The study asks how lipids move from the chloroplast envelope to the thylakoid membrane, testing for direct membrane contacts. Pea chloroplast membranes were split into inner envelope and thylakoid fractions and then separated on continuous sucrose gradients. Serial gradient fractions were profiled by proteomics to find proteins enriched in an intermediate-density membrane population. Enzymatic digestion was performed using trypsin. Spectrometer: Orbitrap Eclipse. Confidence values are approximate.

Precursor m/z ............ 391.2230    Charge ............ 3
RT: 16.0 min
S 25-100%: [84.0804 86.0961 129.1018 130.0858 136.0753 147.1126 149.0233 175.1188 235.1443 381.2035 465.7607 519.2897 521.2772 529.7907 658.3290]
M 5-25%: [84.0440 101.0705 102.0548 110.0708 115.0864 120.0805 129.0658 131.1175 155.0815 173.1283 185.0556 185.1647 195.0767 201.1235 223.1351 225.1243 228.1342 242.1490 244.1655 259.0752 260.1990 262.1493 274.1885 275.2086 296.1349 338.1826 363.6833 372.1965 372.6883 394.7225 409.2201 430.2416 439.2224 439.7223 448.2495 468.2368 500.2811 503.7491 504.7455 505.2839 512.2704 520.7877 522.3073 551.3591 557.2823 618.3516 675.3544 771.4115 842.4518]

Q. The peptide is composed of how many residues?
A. 10 residues long.

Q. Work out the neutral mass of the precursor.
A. 1170.647 Da, i.e. (m/z − 1.00728) × 3.

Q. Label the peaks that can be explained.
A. y1 +R (175.12), y3²⁺ +NR (223.14), y5 +TE (675.35), y5²⁺ (338.18), y6²⁺ +L (394.72), y7²⁺ +A (430.24), y8²⁺ +A (465.76), y9²⁺ +Q (529.79), b2 +IQ (242.15), y4-NH3 (557.28), y5-NH3 (658.33), y6-NH3 (771.41), y7-NH3 (842.45), y9-H2O²⁺ (520.79), y9-NH3²⁺ (521.28), b2-NH3 (225.12), imm(E-H2O) (84.04), imm(L/I) (86.10), imm(Q) (101.07), imm(E) (102.05)

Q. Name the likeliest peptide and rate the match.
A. IQAALTENRR
Confidence: 99%
Other candidates: none

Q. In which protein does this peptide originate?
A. ER membrane protein complex subunit 7 beta-sandwich domain-containing protein (KIW84_051074, A0A9D5AA84, Pisum sativum), residues 117 to 126.